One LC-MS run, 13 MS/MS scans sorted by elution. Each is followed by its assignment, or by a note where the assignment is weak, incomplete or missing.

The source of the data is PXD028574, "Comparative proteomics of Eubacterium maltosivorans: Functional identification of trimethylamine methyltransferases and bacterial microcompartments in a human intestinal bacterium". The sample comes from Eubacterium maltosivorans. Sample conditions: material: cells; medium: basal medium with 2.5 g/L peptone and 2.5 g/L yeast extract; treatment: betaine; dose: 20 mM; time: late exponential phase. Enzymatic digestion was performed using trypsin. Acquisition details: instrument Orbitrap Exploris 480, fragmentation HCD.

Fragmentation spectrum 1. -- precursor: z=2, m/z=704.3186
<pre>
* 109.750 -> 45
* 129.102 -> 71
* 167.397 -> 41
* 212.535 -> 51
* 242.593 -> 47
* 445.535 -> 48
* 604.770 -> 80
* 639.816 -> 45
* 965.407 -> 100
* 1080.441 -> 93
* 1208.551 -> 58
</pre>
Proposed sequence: AQKDGAETMWDR, good
Fragment ions:
<pre>
* 109.750 -> 45 = n/a
* 129.102 -> 71 = n/a
* 167.397 -> 41 = n/a
* 212.535 -> 51 = n/a
* 242.593 -> 47 = n/a
* 445.535 -> 48 = n/a
* 604.770 -> 80 = y10^2
* 639.816 -> 45 = n/a
* 965.407 -> 100 = y8
* 1080.441 -> 93 = y9
* 1208.551 -> 58 = y10
</pre>

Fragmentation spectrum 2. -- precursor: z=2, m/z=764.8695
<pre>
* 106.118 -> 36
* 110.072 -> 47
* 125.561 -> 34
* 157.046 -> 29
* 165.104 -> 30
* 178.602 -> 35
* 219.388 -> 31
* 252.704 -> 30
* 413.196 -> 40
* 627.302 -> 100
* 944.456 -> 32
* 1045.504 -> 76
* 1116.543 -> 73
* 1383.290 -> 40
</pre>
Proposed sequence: FQHATGQLENPMR, good
Fragment ions:
<pre>
* 106.118 -> 36 = n/a
* 110.072 -> 47 = imm. H
* 125.561 -> 34 = n/a
* 157.046 -> 29 = n/a
* 165.104 -> 30 = n/a
* 178.602 -> 35 = n/a
* 219.388 -> 31 = n/a
* 252.704 -> 30 = n/a
* 413.196 -> 40 = n/a
* 627.302 -> 100 = y11^2
* 944.456 -> 32 = y8
* 1045.504 -> 76 = y9
* 1116.543 -> 73 = y10
* 1383.290 -> 40 = n/a
</pre>

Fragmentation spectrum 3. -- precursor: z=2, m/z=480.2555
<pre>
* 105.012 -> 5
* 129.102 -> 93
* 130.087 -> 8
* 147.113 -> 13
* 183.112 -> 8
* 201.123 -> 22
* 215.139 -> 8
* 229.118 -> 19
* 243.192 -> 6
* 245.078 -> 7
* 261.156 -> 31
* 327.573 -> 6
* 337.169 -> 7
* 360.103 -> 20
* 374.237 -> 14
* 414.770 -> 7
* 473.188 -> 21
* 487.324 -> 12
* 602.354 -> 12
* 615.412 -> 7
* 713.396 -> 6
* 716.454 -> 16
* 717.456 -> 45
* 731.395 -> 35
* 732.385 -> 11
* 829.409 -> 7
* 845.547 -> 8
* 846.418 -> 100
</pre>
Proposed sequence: IDEDLLNK, firm
Fragment ions:
<pre>
* 105.012 -> 5 = n/a
* 129.102 -> 93 = y1-18
* 130.087 -> 8 = y1-17
* 147.113 -> 13 = y1
* 183.112 -> 8 = n/a
* 201.123 -> 22 = a2
* 215.139 -> 8 = n/a
* 229.118 -> 19 = b2
* 243.192 -> 6 = n/a
* 245.078 -> 7 = int. DE
* 261.156 -> 31 = y2
* 327.573 -> 6 = n/a
* 337.169 -> 7 = n/a
* 360.103 -> 20 = int. DED
* 374.237 -> 14 = y3
* 414.770 -> 7 = n/a
* 473.188 -> 21 = b4
* 487.324 -> 12 = y4
* 602.354 -> 12 = y5
* 615.412 -> 7 = n/a
* 713.396 -> 6 = n/a
* 716.454 -> 16 = n/a
* 717.456 -> 45 = n/a
* 731.395 -> 35 = y6
* 732.385 -> 11 = n/a
* 829.409 -> 7 = n/a
* 845.547 -> 8 = n/a
* 846.418 -> 100 = y7
</pre>

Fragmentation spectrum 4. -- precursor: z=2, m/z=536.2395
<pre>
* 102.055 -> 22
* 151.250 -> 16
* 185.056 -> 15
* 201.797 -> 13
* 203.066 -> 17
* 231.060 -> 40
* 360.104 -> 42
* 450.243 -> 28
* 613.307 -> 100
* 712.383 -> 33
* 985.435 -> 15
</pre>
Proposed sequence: DDEVYFGAR, firm
Fragment ions:
<pre>
* 102.055 -> 22 = imm. E
* 151.250 -> 16 = n/a
* 185.056 -> 15 = n/a
* 201.797 -> 13 = n/a
* 203.066 -> 17 = a2
* 231.060 -> 40 = b2
* 360.104 -> 42 = b3
* 450.243 -> 28 = y4
* 613.307 -> 100 = y5
* 712.383 -> 33 = y6
* 985.435 -> 15 = n/a
</pre>

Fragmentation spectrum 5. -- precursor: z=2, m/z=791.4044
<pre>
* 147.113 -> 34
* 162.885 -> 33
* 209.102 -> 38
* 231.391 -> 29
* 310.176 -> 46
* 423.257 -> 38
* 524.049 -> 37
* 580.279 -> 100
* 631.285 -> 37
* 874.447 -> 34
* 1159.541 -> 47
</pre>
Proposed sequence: HAGDLHVTNVDIYK, good
Fragment ions:
<pre>
* 147.113 -> 34 = y1
* 162.885 -> 33 = n/a
* 209.102 -> 38 = b2
* 231.391 -> 29 = n/a
* 310.176 -> 46 = y2
* 423.257 -> 38 = y3
* 524.049 -> 37 = n/a
* 580.279 -> 100 = b11^2
* 631.285 -> 37 = b6
* 874.447 -> 34 = n/a
* 1159.541 -> 47 = b11
</pre>

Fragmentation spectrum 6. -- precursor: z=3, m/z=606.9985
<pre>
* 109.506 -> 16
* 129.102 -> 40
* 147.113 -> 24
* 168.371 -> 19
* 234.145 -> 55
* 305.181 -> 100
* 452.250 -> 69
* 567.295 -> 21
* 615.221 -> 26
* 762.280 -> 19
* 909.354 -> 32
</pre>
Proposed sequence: KVPLDVKEGDEVIYSK, tentative
Fragment ions:
<pre>
* 109.506 -> 16 = n/a
* 129.102 -> 40 = y1-18
* 147.113 -> 24 = y1
* 168.371 -> 19 = n/a
* 234.145 -> 55 = y2
* 305.181 -> 100 = y5^2
* 452.250 -> 69 = n/a
* 567.295 -> 21 = n/a
* 615.221 -> 26 = n/a
* 762.280 -> 19 = n/a
* 909.354 -> 32 = n/a
</pre>

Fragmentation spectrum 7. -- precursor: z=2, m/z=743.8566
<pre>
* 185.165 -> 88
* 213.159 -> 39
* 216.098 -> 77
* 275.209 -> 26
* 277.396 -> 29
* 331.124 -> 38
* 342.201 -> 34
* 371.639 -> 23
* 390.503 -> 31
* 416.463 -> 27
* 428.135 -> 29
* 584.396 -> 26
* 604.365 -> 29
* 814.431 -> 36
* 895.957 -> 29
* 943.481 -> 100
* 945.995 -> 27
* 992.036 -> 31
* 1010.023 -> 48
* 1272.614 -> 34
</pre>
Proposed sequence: TNDNVELYYEVK, good
Fragment ions:
<pre>
* 185.165 -> 88 = n/a
* 213.159 -> 39 = n/a
* 216.098 -> 77 = b2
* 275.209 -> 26 = n/a
* 277.396 -> 29 = n/a
* 331.124 -> 38 = b3
* 342.201 -> 34 = int. VEL
* 371.639 -> 23 = n/a
* 390.503 -> 31 = n/a
* 416.463 -> 27 = n/a
* 428.135 -> 29 = b4-17
* 584.396 -> 26 = n/a
* 604.365 -> 29 = n/a
* 814.431 -> 36 = y6
* 895.957 -> 29 = n/a
* 943.481 -> 100 = y7
* 945.995 -> 27 = n/a
* 992.036 -> 31 = n/a
* 1010.023 -> 48 = n/a
* 1272.614 -> 34 = n/a
</pre>

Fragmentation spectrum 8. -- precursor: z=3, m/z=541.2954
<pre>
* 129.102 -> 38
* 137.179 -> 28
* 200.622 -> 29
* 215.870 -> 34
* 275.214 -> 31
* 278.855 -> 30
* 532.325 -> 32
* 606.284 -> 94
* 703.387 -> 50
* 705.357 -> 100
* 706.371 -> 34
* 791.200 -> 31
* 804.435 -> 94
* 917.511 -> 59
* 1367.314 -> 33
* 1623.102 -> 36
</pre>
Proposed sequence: SGKADFVLTGNWAKK, good
Fragment ions:
<pre>
* 129.102 -> 38 = y1-18
* 137.179 -> 28 = n/a
* 200.622 -> 29 = n/a
* 215.870 -> 34 = n/a
* 275.214 -> 31 = n/a
* 278.855 -> 30 = n/a
* 532.325 -> 32 = y4
* 606.284 -> 94 = b6
* 703.387 -> 50 = y6
* 705.357 -> 100 = b7
* 706.371 -> 34 = n/a
* 791.200 -> 31 = n/a
* 804.435 -> 94 = y7
* 917.511 -> 59 = y8
* 1367.314 -> 33 = n/a
* 1623.102 -> 36 = n/a
</pre>

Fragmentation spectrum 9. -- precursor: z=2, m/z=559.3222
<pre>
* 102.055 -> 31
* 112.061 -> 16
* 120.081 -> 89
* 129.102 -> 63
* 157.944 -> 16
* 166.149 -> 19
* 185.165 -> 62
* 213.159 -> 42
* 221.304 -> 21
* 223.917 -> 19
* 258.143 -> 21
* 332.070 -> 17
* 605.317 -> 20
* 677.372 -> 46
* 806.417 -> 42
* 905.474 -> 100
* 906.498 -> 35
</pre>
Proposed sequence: IVVEGFLNAR, good
Fragment ions:
<pre>
* 102.055 -> 31 = imm. E
* 112.061 -> 16 = n/a
* 120.081 -> 89 = imm. F
* 129.102 -> 63 = n/a
* 157.944 -> 16 = n/a
* 166.149 -> 19 = n/a
* 185.165 -> 62 = a2
* 213.159 -> 42 = b2
* 221.304 -> 21 = n/a
* 223.917 -> 19 = n/a
* 258.143 -> 21 = n/a
* 332.070 -> 17 = n/a
* 605.317 -> 20 = n/a
* 677.372 -> 46 = y6
* 806.417 -> 42 = y7
* 905.474 -> 100 = y8
* 906.498 -> 35 = n/a
</pre>

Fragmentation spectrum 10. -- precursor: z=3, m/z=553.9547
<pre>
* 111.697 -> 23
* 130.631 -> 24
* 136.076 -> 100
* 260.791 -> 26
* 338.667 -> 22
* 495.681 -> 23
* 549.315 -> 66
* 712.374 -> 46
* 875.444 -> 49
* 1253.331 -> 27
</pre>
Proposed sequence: SASQIIGQYYNFLR, tentative
Fragment ions:
<pre>
* 111.697 -> 23 = n/a
* 130.631 -> 24 = n/a
* 136.076 -> 100 = imm. Y
* 260.791 -> 26 = n/a
* 338.667 -> 22 = n/a
* 495.681 -> 23 = n/a
* 549.315 -> 66 = y4
* 712.374 -> 46 = y5
* 875.444 -> 49 = y6
* 1253.331 -> 27 = n/a
</pre>

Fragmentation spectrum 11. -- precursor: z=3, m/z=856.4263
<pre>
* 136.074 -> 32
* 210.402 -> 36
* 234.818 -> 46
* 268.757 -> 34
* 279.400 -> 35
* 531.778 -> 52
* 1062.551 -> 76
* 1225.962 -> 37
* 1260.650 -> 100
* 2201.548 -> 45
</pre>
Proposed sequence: GMLDAAVAGAVYTSPTPDQVYEAIK, tentative
Fragment ions:
<pre>
* 136.074 -> 32 = imm. Y
* 210.402 -> 36 = n/a
* 234.818 -> 46 = n/a
* 268.757 -> 34 = n/a
* 279.400 -> 35 = n/a
* 531.778 -> 52 = y9^2
* 1062.551 -> 76 = y9
* 1225.962 -> 37 = n/a
* 1260.650 -> 100 = y11
* 2201.548 -> 45 = n/a
</pre>

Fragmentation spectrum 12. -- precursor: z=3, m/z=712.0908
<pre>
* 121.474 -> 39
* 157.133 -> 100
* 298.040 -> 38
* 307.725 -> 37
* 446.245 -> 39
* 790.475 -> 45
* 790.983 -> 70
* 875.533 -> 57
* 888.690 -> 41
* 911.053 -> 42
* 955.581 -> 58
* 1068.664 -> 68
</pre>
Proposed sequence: ALEAAVIDLGIIAGQRPVVTK, good
Fragment ions:
<pre>
* 121.474 -> 39 = n/a
* 157.133 -> 100 = a2
* 298.040 -> 38 = n/a
* 307.725 -> 37 = n/a
* 446.245 -> 39 = n/a
* 790.475 -> 45 = y15^2
* 790.983 -> 70 = y15^2 iso1
* 875.533 -> 57 = y17^2
* 888.690 -> 41 = n/a
* 911.053 -> 42 = y18^2
* 955.581 -> 58 = y9
* 1068.664 -> 68 = y10
</pre>

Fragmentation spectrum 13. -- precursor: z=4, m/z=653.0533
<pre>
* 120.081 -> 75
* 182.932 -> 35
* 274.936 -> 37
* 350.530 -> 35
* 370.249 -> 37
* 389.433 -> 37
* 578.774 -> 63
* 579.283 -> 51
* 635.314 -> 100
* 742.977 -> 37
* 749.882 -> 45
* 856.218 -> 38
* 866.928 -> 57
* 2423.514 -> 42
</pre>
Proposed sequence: EGFDDIAESFTQICVAEKAHENR, tentative
Fragment ions:
<pre>
* 120.081 -> 75 = imm. F
* 182.932 -> 35 = n/a
* 274.936 -> 37 = n/a
* 350.530 -> 35 = n/a
* 370.249 -> 37 = n/a
* 389.433 -> 37 = n/a
* 578.774 -> 63 = y10^2
* 579.283 -> 51 = n/a
* 635.314 -> 100 = y11^2
* 742.977 -> 37 = n/a
* 749.882 -> 45 = y13^2
* 856.218 -> 38 = n/a
* 866.928 -> 57 = y15^2
* 2423.514 -> 42 = n/a
</pre>